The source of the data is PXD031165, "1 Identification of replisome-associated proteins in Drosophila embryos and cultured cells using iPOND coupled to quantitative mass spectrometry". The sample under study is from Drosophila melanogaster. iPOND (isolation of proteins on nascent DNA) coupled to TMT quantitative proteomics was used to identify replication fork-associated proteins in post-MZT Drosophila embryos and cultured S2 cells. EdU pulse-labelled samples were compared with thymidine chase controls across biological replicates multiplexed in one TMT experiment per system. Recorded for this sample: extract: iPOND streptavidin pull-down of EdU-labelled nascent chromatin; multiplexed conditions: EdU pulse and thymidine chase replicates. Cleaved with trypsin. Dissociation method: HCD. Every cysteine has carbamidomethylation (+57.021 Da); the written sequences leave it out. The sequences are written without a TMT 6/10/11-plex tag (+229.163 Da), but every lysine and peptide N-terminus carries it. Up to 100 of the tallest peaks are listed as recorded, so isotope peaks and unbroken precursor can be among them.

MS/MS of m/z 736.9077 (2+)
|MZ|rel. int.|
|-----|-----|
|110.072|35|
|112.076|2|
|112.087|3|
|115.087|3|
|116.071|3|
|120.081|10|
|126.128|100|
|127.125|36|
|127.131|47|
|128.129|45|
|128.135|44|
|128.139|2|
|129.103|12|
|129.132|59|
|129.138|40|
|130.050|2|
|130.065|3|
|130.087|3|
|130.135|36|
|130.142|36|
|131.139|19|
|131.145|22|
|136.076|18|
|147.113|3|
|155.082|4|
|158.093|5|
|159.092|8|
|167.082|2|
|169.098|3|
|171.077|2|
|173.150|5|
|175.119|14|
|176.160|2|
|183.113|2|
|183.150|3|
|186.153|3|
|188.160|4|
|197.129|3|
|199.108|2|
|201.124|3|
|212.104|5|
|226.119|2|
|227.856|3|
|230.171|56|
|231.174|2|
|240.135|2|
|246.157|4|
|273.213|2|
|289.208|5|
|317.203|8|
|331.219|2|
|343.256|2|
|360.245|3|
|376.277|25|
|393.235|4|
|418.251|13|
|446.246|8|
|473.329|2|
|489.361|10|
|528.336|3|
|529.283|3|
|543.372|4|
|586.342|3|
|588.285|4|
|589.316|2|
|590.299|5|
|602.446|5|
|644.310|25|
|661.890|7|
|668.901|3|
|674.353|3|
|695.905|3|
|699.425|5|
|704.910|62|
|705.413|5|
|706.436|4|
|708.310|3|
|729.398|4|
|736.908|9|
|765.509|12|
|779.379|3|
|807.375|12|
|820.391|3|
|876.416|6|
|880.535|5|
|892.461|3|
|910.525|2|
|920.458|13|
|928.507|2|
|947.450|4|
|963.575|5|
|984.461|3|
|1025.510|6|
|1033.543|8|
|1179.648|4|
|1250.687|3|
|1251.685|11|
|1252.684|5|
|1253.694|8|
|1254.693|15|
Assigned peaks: reporter 126.13, precursor-CH4SO++ 704.91, reporter 129.13, tag ion 230.17, reporter 127.13, reporter 128.13, reporter 128.14, reporter 129.14, reporter 130.14, reporter 130.14, reporter 127.13, y1 376.28, b4-CH4SO 644.31, reporter 131.15, reporter 131.14, Y immonium 136.08, b6-CH4SO 920.46, a2 418.25, b5-CH4SO 807.38, y4 765.51, y2 489.36, precursor++ 736.91, b7-CH4SO 1033.54, b2 446.25, b1 317.20, y6-CH4SO 963.58, y3 602.45, precursor-CH4SO++ iso1 705.41, a1 289.21, y5 880.54, b4 708.31, b6 984.46, b3-CH4SO 529.28, reporter 128.14, tag ion iso1 231.17
Proposed peptide: SEM[+15.9949]DYLLK
Match probability: 99%
Other possibilities: none
Molecular formula: C60[13C]8H111N11[15N]2O20S; Calculated monoisotopic mass: 1471.7998 Da; Explained intensity: 73%; Cleavages seen: 7 of 7; Source protein: RE74585p (Dmel\CG9775, Q9VN39); Organism: Drosophila melanogaster; Measured neutral mass: 1471.801 Da